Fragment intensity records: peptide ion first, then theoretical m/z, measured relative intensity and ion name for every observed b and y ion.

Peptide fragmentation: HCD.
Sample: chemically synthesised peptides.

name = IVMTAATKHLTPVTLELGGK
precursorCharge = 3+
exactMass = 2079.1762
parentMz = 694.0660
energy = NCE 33
Ion at 147.1128, int. 219 (y1)
Ion at 204.1343, int. 105 (y2)
Ion at 213.1598, int. 1000 (b2)
Ion at 261.1557, int. 277 (y3)
Ion at 344.2002, int. 53 (b3)
Ion at 374.2398, int. 349 (y4)
Ion at 445.2479, int. 40 (b4)
Ion at 457.2713, int. 229 (y9++)
Ion at 503.2824, int. 215 (y5)
Ion at 584.3314, int. 45 (b11++)
Ion at 616.3665, int. 106 (y6)
Ion at 632.8577, int. 91 (b12++)
Ion at 632.8666, int. 91 (y12++)
Ion at 688.3698, int. 99 (b7)
Ion at 696.9141, int. 80 (y13++)
Ion at 717.4141, int. 338 (y7)
Ion at 747.4379, int. 86 (y14++)
Ion at 782.9565, int. 178 (y15++)
Ion at 816.4648, int. 83 (b8)
Ion at 816.4825, int. 83 (y8)
Ion at 818.4750, int. 250 (y16++)
Ion at 868.9989, int. 470 (y17++)
Ion at 913.5353, int. 757 (y9)
Ion at 934.5192, int. 951 (y18++)
Ion at 984.0533, int. 170 (y19++)
Ion at 1014.5830, int. 335 (y10)
Ion at 1127.6670, int. 152 (y11)
Ion at 1167.6554, int. 50 (b11)
Ion at 1264.7083, int. 226 (b12)
Ion at 1264.7260, int. 226 (y12)
Ion at 1493.8687, int. 46 (y14)

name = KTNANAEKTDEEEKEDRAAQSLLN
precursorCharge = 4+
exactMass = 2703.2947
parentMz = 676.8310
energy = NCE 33
Ion at 133.0608, int. 1000 (y1)
Ion at 230.1499, int. 33 (b2)
Ion at 246.1448, int. 254 (y2)
Ion at 265.1401, int. 2 (b5++)
Ion at 344.1928, int. 13 (b3)
Ion at 359.2289, int. 5 (y3)
Ion at 415.2299, int. 18 (b4)
Ion at 429.2274, int. 2 (b8++)
Ion at 446.2609, int. 2 (y4)
Ion at 479.7513, int. 10 (b9++)
Ion at 529.2729, int. 16 (b5)
Ion at 537.2647, int. 44 (b10++)
Ion at 573.2673, int. 4 (b15+++)
Ion at 600.3100, int. 24 (b6)
Ion at 601.7860, int. 20 (b11++)
Ion at 663.6434, int. 6 (b17+++)
Ion at 666.3073, int. 29 (b12++)
Ion at 687.3224, int. 8 (b18+++)
Ion at 702.3380, int. 11 (y18+++)
Ion at 711.0015, int. 36 (b19+++)
Ion at 729.3526, int. 46 (b7)
Ion at 730.8286, int. 19 (b13++)
Ion at 753.6876, int. 119 (b20+++)
Ion at 782.6983, int. 331 (b21+++)
Ion at 794.8761, int. 15 (b14++)
Ion at 820.3930, int. 123 (b22+++)
Ion at 857.4476, int. 15 (b8)
Ion at 858.0877, int. 21 (b23+++)
Ion at 859.3974, int. 9 (b15++)
Ion at 859.4072, int. 9 (y23+++)
Ion at 916.9109, int. 6 (b16++)
Ion at 1065.9985, int. 15 (b19++)
Ion at 1073.5222, int. 12 (b10)
Ion at 1130.0278, int. 11 (b20++)
Ion at 1173.5438, int. 27 (b21++)
Ion at 1230.0858, int. 16 (b22++)

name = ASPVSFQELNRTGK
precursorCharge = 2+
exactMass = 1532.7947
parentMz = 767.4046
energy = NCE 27
Ion at 147.1128, int. 17 (y1)
Ion at 159.0764, int. 6 (b2)
Ion at 204.1343, int. 23 (y2)
Ion at 256.1292, int. 21 (b3)
Ion at 305.1819, int. 35 (y3)
Ion at 355.1976, int. 36 (b4)
Ion at 442.2296, int. 20 (b5)
Ion at 461.2831, int. 29 (y4)
Ion at 546.7935, int. 5 (y9++)
Ion at 575.3260, int. 55 (y5)
Ion at 589.2980, int. 14 (b6)
Ion at 590.3094, int. 108 (y10++)
Ion at 615.3173, int. 13 (b11++)
Ion at 639.8437, int. 5 (y11++)
Ion at 688.3701, int. 1000 (y12++)
Ion at 694.3519, int. 5 (b13++)
Ion at 717.3566, int. 17 (b7)
Ion at 731.8860, int. 79 (y13++)
Ion at 817.4526, int. 79 (y7)
Ion at 846.3992, int. 21 (b8)
Ion at 945.5112, int. 110 (y8)
Ion at 959.4833, int. 11 (b9)
Ion at 1092.5796, int. 94 (y9)
Ion at 1179.6117, int. 185 (y10)
Ion at 1229.6273, int. 24 (b11)
Ion at 1278.6801, int. 29 (y11)
Ion at 1330.6750, int. 14 (b12)
Ion at 1375.7328, int. 17 (y12)
Ion at 1387.6964, int. 16 (b13)

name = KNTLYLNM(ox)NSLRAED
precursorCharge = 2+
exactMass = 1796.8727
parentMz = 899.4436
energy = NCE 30
Ion at 243.1452, int. 1000 (b2)
Ion at 344.1928, int. 279 (b3)
Ion at 457.2769, int. 466 (b4)
Ion at 490.2256, int. 331 (y4)
Ion at 603.3097, int. 309 (y5)
Ion at 620.3402, int. 394 (b5)
Ion at 690.3417, int. 333 (y6)
Ion at 733.4243, int. 288 (b6)
Ion at 804.3846, int. 686 (y7)
Ion at 832.9249, int. 216 (b14++)

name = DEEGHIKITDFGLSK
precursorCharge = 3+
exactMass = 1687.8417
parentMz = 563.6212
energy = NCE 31
Ion at 147.1128, int. 389 (y1)
Ion at 234.1448, int. 261 (y2)
Ion at 245.0768, int. 541 (b2)
Ion at 341.1456, int. 47 (b6++)
Ion at 347.2289, int. 65 (y3)
Ion at 384.2003, int. 67 (y7++)
Ion at 404.2504, int. 133 (y4)
Ion at 461.7351, int. 85 (b8++)
Ion at 504.7899, int. 132 (y9++)
Ion at 512.2589, int. 88 (b9++)
Ion at 551.3188, int. 413 (y5)
Ion at 568.1998, int. 155 (b5)
Ion at 569.7724, int. 90 (b10++)
Ion at 629.8613, int. 163 (y11++)
Ion at 658.3721, int. 571 (y12++)
Ion at 666.3457, int. 263 (y6)
Ion at 681.2839, int. 112 (b6)
Ion at 722.8934, int. 1000 (y13++)
Ion at 767.3934, int. 538 (y7)
Ion at 809.3788, int. 104 (b7)
Ion at 880.4775, int. 233 (y8)
Ion at 1008.5724, int. 171 (y9)

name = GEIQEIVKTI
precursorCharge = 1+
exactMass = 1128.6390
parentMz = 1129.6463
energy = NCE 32
Ion at 187.0713, int. 135 (b2)
Ion at 233.1496, int. 35 (y2)
Ion at 300.1554, int. 252 (b3)
Ion at 361.2445, int. 262 (y3)
Ion at 428.2140, int. 200 (b4)
Ion at 460.3130, int. 139 (y4)
Ion at 557.2566, int. 1000 (b5)
Ion at 573.3970, int. 59 (y5)
Ion at 670.3406, int. 461 (b6)
Ion at 702.4396, int. 49 (y6)
Ion at 769.4091, int. 215 (b7)
Ion at 830.4982, int. 26 (y7)
Ion at 897.5040, int. 22 (b8)
Ion at 943.5823, int. 23 (y8)
Ion at 998.5517, int. 273 (b9)

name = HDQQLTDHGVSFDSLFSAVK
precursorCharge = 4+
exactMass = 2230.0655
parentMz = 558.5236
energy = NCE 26
Ion at 147.1128, int. 121 (y1)
Ion at 246.1812, int. 50 (y2)
Ion at 253.0931, int. 39 (b2)
Ion at 255.1088, int. 9 (b4++)
Ion at 276.1630, int. 120 (y5++)
Ion at 317.2183, int. 50 (y3)
Ion at 332.7050, int. 38 (y6++)
Ion at 376.2211, int. 15 (y7++)
Ion at 404.2504, int. 299 (y4)
Ion at 488.2176, int. 59 (b8++)
Ion at 509.2103, int. 57 (b4)
Ion at 516.7283, int. 74 (b9++)
Ion at 523.2306, int. 18 (b14+++)
Ion at 551.3188, int. 1000 (y5)
Ion at 566.2625, int. 178 (b10++)
Ion at 574.9614, int. 100 (y16+++)
Ion at 609.7785, int. 277 (b11++)
Ion at 617.6476, int. 327 (y17+++)
Ion at 664.4028, int. 163 (y6)
Ion at 683.3127, int. 115 (b12++)
Ion at 740.8262, int. 474 (b13++)
Ion at 751.4349, int. 184 (y7)
Ion at 784.3422, int. 525 (b14++)
Ion at 840.8843, int. 68 (b15++)
Ion at 861.9385, int. 47 (y16++)
Ion at 866.4618, int. 54 (y8)
Ion at 925.9678, int. 16 (y17++)
Ion at 1131.5178, int. 12 (b10)

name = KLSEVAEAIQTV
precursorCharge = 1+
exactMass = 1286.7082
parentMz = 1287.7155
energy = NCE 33
Ion at 118.0863, int. 13 (y1)
Ion at 242.1863, int. 62 (b2)
Ion at 329.2183, int. 34 (b3)
Ion at 347.1925, int. 57 (y3)
Ion at 458.2609, int. 114 (b4)
Ion at 557.3293, int. 292 (b5)
Ion at 628.3665, int. 336 (b6)
Ion at 757.4091, int. 487 (b7)
Ion at 828.4462, int. 1000 (b8)
Ion at 941.5302, int. 779 (b9)
Ion at 1069.5887, int. 262 (b10)
Ion at 1170.6365, int. 130 (b11)

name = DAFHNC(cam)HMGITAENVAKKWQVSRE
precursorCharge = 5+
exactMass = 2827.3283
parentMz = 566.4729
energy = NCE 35
Ion at 148.0604, int. 346 (y1)
Ion at 187.0713, int. 125 (b2)
Ion at 245.6346, int. 12 (y4++)
Ion at 304.1616, int. 31 (y2)
Ion at 334.1397, int. 14 (b3)
Ion at 377.8805, int. 63 (y9+++)
Ion at 391.1936, int. 259 (y3)
Ion at 402.7036, int. 12 (y6++)
Ion at 410.9033, int. 65 (y10+++)
Ion at 441.6692, int. 193 (b7++)
Ion at 448.9176, int. 50 (y11+++)
Ion at 466.7511, int. 226 (y7++)
Ion at 471.1987, int. 65 (b4)
Ion at 490.2620, int. 265 (y4)
Ion at 491.9318, int. 23 (y12+++)
Ion at 507.1895, int. 101 (b8++)
Ion at 515.6108, int. 29 (y13+++)
Ion at 530.7985, int. 289 (y8++)
Ion at 535.7002, int. 443 (b9++)
Ion at 549.2934, int. 60 (y14+++)
Ion at 566.3171, int. 1000 (y9++)
Ion at 585.2416, int. 59 (b5)
Ion at 592.2422, int. 527 (b10++)
Ion at 605.9952, int. 37 (y16+++)
Ion at 615.8513, int. 237 (y10++)
Ion at 618.3206, int. 294 (y5)
Ion at 642.7661, int. 174 (b11++)
Ion at 672.8727, int. 236 (y11++)
Ion at 678.2846, int. 141 (b12++)
Ion at 737.3940, int. 116 (y12++)
Ion at 742.8059, int. 152 (b13++)
Ion at 745.2722, int. 50 (b6)
Ion at 772.9126, int. 91 (y13++)
Ion at 799.8274, int. 112 (b14++)
Ion at 804.3999, int. 407 (y6)
Ion at 823.4365, int. 152 (y14++)
Ion at 882.3312, int. 81 (b7)
Ion at 908.4892, int. 49 (y16++)
Ion at 932.4948, int. 179 (y7)
Ion at 1013.3716, int. 20 (b8)
Ion at 1060.5898, int. 31 (y8)
Ion at 1131.6270, int. 36 (y9)
Ion at 1183.4772, int. 62 (b10)

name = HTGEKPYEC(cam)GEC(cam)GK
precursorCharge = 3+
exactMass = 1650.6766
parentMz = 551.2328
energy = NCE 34
Ion at 147.1128, int. 195 (y1)
Ion at 204.1343, int. 343 (y2)
Ion at 239.1139, int. 437 (b2)
Ion at 364.1649, int. 354 (y3)
Ion at 550.2128, int. 880 (y9++)
Ion at 550.2290, int. 880 (y5)
Ion at 707.2923, int. 323 (y12++)
Ion at 710.2596, int. 524 (y6)
Ion at 757.8162, int. 1000 (y13++)
Ion at 839.3022, int. 422 (y7)
Ion at 1002.3655, int. 270 (y8)
Ion at 1099.4183, int. 944 (y9)

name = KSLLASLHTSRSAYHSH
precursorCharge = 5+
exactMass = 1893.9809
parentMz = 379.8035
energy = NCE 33
Ion at 156.0768, int. 1000 (y1)
Ion at 190.5875, int. 6 (y3++)
Ion at 216.1343, int. 20 (b2)
Ion at 243.1088, int. 134 (y2)
Ion at 315.4826, int. 4 (y8+++)
Ion at 329.2183, int. 80 (b3)
Ion at 349.1652, int. 18 (y9+++)
Ion at 380.1677, int. 19 (y3)
Ion at 394.8515, int. 100 (y10+++)
Ion at 429.2043, int. 3 (y7++)
Ion at 432.5462, int. 15 (y11+++)
Ion at 442.3024, int. 36 (b4)
Ion at 461.5569, int. 24 (y12+++)
Ion at 472.7203, int. 19 (y8++)
Ion at 485.2359, int. 25 (y13+++)
Ion at 513.3395, int. 6 (b5)
Ion at 523.2441, int. 95 (y9++)
Ion at 591.7736, int. 54 (y10++)
Ion at 648.3156, int. 11 (y11++)
Ion at 691.8316, int. 15 (y12++)
Ion at 701.3002, int. 6 (y6)
Ion at 727.3502, int. 9 (y13++)
Ion at 840.4343, int. 25 (y15++)
Ion at 1045.4810, int. 8 (y9)

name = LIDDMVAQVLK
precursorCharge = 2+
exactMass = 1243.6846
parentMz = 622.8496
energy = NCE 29
Ion at 147.1128, int. 53 (y1)
Ion at 227.1754, int. 202 (b2)
Ion at 260.1969, int. 44 (y2)
Ion at 342.2024, int. 61 (b3)
Ion at 359.2653, int. 48 (y3)
Ion at 457.2293, int. 42 (b4)
Ion at 487.3239, int. 41 (y4)
Ion at 558.3610, int. 183 (y5)
Ion at 566.3076, int. 7 (y10++)
Ion at 588.2698, int. 19 (b5)
Ion at 657.4294, int. 143 (y6)
Ion at 687.3382, int. 16 (b6)
Ion at 788.4698, int. 106 (y7)
Ion at 886.4339, int. 6 (b8)
Ion at 903.4968, int. 138 (y8)
Ion at 985.5023, int. 9 (b9)
Ion at 1018.5237, int. 1000 (y9)
Ion at 1131.6078, int. 97 (y10)